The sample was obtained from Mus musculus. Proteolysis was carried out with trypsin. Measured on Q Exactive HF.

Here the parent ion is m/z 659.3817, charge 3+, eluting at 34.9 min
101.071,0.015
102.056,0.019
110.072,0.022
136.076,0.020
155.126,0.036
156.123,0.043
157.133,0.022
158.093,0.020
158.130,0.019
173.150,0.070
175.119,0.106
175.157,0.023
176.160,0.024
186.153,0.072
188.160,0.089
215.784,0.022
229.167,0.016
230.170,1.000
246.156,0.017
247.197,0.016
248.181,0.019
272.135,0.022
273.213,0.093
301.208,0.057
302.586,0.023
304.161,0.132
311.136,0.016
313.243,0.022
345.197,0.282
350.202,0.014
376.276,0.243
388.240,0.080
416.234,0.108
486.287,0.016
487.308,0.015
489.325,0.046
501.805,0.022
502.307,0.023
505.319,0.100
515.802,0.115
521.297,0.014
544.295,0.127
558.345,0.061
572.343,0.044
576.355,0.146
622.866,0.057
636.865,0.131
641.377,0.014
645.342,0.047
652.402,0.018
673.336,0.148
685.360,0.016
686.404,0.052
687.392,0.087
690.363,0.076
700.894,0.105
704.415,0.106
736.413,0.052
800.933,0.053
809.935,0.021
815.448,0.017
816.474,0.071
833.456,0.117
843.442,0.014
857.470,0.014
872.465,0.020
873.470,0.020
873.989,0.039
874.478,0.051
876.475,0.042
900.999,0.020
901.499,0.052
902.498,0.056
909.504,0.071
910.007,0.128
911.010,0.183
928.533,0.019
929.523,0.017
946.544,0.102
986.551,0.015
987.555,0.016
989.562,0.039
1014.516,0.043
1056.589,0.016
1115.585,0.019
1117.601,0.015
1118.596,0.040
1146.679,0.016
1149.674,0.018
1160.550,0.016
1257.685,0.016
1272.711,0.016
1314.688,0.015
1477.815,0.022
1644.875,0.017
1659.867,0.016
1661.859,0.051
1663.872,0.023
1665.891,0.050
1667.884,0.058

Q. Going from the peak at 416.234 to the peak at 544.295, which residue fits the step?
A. Gap 128.061: glutamine (Q), residue mass 128.059.

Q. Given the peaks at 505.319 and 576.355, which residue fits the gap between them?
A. Peak-to-peak difference 71.036; matches alanine (A), residue mass 71.037.

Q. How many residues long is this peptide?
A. 11 residues in total.

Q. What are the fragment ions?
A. 376.276 [y1] | 505.319 [y2] | 576.355 [y3] | 704.415 [y4] | 833.456 [y5] | 946.544 [y6] | 652.402 [y7^2] | 816.474 [y10^2] | 345.197 [b1] | 416.234 [b2] | 544.295 [b3] | 673.336 [b4] | 515.802 [b5^2] | 572.343 [b6^2] | 1272.711 [b7] | 636.865 [b7^2] | 700.894 [b8^2] | 736.413 [b9^2] | 800.933 [b10^2] | 487.308 [y2-H2O] | 558.345 [y3-H2O] | 686.404 [y4-H2O] | 687.392 [y4-NH3] | 815.448 [y5-H2O] | 928.533 [y6-H2O] | 929.523 [y6-NH3] | 388.240 [a2] | 645.342 [a4] | 101.071 [immonium Q] | 102.056 [immonium E] | 230.170 [intact tag]

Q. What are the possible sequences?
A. [+229.1629]-DAQEK[+229.1629]LEQAEK[+229.1629]
Confidence in the match: 0.99

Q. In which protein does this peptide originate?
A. Tropomyosin beta chain (Tpm2, P58774), residues 66 to 76.

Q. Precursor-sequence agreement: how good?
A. Calculation gives m/z 659.3804, hence an error of +1.9 ppm.

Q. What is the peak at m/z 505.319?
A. The signal at m/z 505.319 is annotated y2: the last 2 residues (EK), charge 1+.